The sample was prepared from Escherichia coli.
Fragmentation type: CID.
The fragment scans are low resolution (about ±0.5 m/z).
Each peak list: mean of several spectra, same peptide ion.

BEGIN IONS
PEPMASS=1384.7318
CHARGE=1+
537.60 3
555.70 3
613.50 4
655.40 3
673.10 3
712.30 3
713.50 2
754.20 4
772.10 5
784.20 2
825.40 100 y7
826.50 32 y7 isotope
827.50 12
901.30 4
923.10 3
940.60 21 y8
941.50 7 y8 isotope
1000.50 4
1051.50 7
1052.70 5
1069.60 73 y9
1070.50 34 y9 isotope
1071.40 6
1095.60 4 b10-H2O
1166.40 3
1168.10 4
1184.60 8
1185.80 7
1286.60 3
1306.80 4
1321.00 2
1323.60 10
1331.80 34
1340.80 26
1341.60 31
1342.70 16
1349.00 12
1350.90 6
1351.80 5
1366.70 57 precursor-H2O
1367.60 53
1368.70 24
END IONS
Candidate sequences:
1. VTDEDLVVEIPR - high
Modified residues: none; Formula: C60H101N15O22; Intensity explained: 51%